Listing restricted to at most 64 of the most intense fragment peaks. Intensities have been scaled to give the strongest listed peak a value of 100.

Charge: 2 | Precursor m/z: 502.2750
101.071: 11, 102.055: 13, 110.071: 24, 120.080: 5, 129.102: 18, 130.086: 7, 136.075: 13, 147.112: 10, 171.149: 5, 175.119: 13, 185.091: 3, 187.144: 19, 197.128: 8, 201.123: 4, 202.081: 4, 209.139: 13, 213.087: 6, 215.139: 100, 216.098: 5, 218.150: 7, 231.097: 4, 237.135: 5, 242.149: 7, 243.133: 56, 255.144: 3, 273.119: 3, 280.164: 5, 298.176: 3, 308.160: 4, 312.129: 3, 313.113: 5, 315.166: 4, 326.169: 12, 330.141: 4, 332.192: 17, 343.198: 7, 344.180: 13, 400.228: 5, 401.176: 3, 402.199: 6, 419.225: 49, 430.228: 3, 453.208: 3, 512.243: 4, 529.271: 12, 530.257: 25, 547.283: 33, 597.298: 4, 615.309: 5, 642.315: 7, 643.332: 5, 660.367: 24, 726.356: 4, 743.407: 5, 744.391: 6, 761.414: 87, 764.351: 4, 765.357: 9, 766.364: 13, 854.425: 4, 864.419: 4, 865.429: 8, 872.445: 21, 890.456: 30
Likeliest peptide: IETLQSNAK
Confidence: very strong
Other contenders: -
Formula: C42H74N12O16
Organism: Homo sapiens
Measured neutral mass: 1002.535 Da
What each peak is:
y_1 +K: 147.112
y_2 +A: 218.150
y_3 +N: 332.192
y_4 +S: 419.225
y_5 +Q: 547.283
y_6 +L: 660.367
y_7 +T: 761.414
y_8 +E: 890.456
b_2 +IE: 243.133
b_3 +T: 344.180
y_1-H2O: 129.102
y_1-NH3: 130.086
y_2-NH3: 201.123
y_3-NH3: 315.166
y_4-NH3: 402.199
y_5-H2O: 529.271
y_5-NH3: 530.257
y_7-H2O: 743.407
y_7-NH3: 744.391
y_8-H2O: 872.445
b_3-H2O: 326.169
a_2: 215.139
internal SN: 202.081
internal ET-H2O: 213.087
internal QS: 216.098
internal ET: 231.097
internal LQ: 242.149
internal SNA: 273.119
internal QSN-H2O: 312.129
internal QSN: 330.141
internal TLQ: 343.198
internal QSNA: 401.176
internal TLQS: 430.228
immonium Q: 101.071
immonium E: 102.055

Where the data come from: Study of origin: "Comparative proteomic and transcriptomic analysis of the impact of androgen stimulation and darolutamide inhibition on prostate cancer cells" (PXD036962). This sample is of Homo sapiens origin. Enzyme used for proteolysis: trypsin. Fragmentation was carried out by HCD, with Q Exactive Plus as the instrument.